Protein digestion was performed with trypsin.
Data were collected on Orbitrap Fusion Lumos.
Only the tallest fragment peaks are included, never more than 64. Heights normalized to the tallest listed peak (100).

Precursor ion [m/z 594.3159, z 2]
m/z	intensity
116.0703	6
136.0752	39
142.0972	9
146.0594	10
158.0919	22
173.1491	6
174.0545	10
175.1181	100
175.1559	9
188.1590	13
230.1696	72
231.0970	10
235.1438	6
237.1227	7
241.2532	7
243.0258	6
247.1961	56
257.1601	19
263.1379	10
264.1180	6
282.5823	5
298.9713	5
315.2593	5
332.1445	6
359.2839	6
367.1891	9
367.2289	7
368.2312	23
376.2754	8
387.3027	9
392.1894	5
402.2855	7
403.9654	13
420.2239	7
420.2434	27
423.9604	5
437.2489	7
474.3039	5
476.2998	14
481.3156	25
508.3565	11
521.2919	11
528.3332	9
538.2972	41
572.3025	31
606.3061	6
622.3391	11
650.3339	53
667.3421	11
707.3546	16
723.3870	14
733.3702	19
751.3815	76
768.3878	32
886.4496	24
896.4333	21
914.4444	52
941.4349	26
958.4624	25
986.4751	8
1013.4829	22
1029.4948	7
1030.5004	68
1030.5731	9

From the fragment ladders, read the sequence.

Precursor neutral mass is 1186.617 Da (m/z 594.3159, charge state 2+).

y ladder as read from the C-terminus, with water plus a proton (19.018) as the base:
y1 175.1181: +156.1003 = R
y3 437.2489: +262.1308 = tentatively V + Y, order unknown
y4 538.2972: +101.0483 = T
y5 667.3421: +129.0449 = E
y6 768.3878: +101.0457 = T
Remainder from the last y ion to MH+: 419.24 = W(+3.99) with the terminal +229.16

The b ions, taken from the N-terminus, build up from a proton (1.007):
b1 420.2434: +419.2361 = W(+3.99) with the terminal +229.16
b2 521.2919: +101.0485 = T
b3 650.3339: +129.0420 = E
b4 751.3815: +101.0476 = T
b5 914.4444: +163.0629 = Y
Difference between MH+ less water and the last b ion: 255.17 = tentatively R + V, order unknown

Between the cleavages of b 914.4444 and y 175.1181, by the precursor mass: 99.07 = V

The matching sequence is [TMT6plex]-W[Trp->Kynurenin]TETYVR, which has a calculated mass of 1186.619 Da.

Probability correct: 90%
Peak labels:
136.08,imm(Y)
158.09,y1-NH3
175.12,y1
230.17,whole tag
231.10,int TE
235.14,int YV-CO
257.16,y2-NH3
263.14,int YV
332.14,int TET
420.22,y3-NH3
420.24,b1
437.25,y3
521.29,b2
538.30,y4
622.34,a3
650.33,b3
667.34,y5
723.39,a4
733.37,b4-H2O
751.38,b4
768.39,y6
886.45,a5
896.43,b5-H2O
914.44,b5